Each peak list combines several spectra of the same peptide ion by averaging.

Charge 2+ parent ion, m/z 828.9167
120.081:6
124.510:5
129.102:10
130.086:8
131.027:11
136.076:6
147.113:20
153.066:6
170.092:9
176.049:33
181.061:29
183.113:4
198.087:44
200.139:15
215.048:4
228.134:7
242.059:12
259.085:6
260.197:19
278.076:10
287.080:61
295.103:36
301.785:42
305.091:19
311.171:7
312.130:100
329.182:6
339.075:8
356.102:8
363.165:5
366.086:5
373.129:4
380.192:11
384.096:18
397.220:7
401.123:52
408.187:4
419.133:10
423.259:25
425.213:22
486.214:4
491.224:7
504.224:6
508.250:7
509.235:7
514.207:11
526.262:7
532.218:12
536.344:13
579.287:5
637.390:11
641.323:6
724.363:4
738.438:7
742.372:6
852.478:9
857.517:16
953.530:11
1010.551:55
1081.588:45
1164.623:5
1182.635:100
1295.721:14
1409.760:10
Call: C(+15.99)QNITAGTNTTLYLK [high, 99%]
Chemical formula: C70H117N19O25S; Calculated monoisotopic mass: 1655.8189 Da; Matched intensity: 35%; Bonds covered: 13 of 14; Source protein: Tryptophan synthase beta chain (trpB, P0A879); Position in protein: 62-76; Protein's organism: Escherichia coli; Order not fixed by the main ion series: C1-Q2
Labelled peaks: 129.102 y1-H2O, 130.086 y1-NH3, 136.076 imm(Y), 147.113 y1, 260.197 y2, 311.171 int(NIT-H2O), 329.182 int(NIT), 423.259 y3, 536.344 y4, 637.390 y5, 738.438 y6, 852.478 y7, 953.530 y8, 1010.551 y9, 1081.588 y10, 1164.623 y11-H2O, 1182.635 y11, 1295.721 y12, 1409.760 y13

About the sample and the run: The sample analysed here came from Escherichia coli. Which fragmentation method? HCD.